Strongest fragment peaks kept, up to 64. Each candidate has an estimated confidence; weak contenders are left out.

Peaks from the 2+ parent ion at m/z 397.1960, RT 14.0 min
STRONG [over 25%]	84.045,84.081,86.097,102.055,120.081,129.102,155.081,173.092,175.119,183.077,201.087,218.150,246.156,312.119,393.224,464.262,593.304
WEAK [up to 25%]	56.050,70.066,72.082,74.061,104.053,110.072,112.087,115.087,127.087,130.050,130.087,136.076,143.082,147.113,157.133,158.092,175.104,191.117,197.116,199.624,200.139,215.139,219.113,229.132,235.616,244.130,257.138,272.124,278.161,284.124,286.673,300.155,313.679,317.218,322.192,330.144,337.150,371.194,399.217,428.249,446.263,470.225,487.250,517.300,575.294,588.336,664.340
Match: EAEAFAR [secure, 99%]
Modified residues: none; Molecular formula: C34H52N10O12; Precursor error: +1.0 ppm; Intensity explained: 49%; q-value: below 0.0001; Measured neutral mass: 792.377 Da
Peak annotations:
mz,ion
175.119,y1
246.156,y2
393.224,y3
464.262,y4
593.304,y5
664.340,y6
201.087,b2
158.092,y1-NH3
229.132,y2-NH3
575.294,y5-H2O
183.077,b2-H2O
312.119,b3-H2O
102.055,a1
173.092,a2
191.117,int(AF-CO)
219.113,int(AF)
272.124,int(AEA)
84.045,imm E-H2O
112.087,imm R-NH3
120.081,imm F
Probable co-eluting peptide: KKDDLAAEVAK [z=3] - y1 147.113, y2 218.150, y3 317.218, y4 446.263, b4 487.250, y5 517.300, y6 588.336

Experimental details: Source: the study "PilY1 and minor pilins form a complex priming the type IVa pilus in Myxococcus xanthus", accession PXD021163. The sample was prepared from Myxococcus xanthus DK 1622. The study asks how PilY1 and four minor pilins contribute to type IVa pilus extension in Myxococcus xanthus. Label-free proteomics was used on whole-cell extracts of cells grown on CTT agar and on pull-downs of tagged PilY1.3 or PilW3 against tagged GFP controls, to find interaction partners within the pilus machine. Cells lysed in 2% SLS at 95 °C, reduced (TCEP), alkylated (iodoacetamide), acetone precipitated, trypsin digested, C18 desalted; nanoLC C18 120 min gradient on Q Exactive Plus, data-dependent MS/MS, label-free quantification (iBAQ). The sample: strain: DK1622 derivative. Protease for the digest: trypsin.